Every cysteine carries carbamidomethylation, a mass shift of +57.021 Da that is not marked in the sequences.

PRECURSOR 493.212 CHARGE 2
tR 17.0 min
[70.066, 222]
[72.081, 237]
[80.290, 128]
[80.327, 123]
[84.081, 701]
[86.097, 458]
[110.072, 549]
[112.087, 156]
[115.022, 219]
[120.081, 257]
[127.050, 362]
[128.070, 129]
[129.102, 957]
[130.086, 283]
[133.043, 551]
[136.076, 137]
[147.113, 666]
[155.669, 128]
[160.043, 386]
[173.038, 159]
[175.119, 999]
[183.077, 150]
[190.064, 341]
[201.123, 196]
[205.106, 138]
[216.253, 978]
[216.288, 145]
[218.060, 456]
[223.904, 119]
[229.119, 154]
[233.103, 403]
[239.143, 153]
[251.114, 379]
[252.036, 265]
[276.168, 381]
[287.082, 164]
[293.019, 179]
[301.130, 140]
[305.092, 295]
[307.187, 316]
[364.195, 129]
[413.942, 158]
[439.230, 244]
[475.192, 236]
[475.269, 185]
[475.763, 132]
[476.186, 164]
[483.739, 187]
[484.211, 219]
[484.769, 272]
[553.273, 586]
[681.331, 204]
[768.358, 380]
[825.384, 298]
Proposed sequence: CGSQNYTR 0.99
Formula: C38H60N14O15S; Monoisotopic mass: 984.4083 Da; Matched intensity: 33%; Cleavages seen: 7 of 7; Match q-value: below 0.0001; Protein: Interferon induced protein with tetratricopeptide repeats 1B like 2 (Ifit1bl2, Q3U687); Protein's organism: Mus musculus
Annotated peaks:
  175.119 y1+
  276.168 y2+
  439.230 y3+
  553.273 y4+
  681.331 y5+
  768.358 y6+
  825.384 y7+
  218.060 b2+
  305.092 b3+
  287.082 b3-H2O+
  133.043 a1+
  190.064 a2+
  484.211 p-H2O++
  112.087 imm. R-NH3
  136.076 imm. Y

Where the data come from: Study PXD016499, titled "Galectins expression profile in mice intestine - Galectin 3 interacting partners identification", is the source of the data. In terms of species, the sample is from Mus musculus. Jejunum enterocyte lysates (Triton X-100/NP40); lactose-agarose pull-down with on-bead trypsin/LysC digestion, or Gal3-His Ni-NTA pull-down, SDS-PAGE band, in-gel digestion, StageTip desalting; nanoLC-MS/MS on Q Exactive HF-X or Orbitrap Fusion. Experimental condition: strain: C57BL/6; material: jejunum enterocytes. Protease: trypsin. For these spectra the fragmentation method was HCD.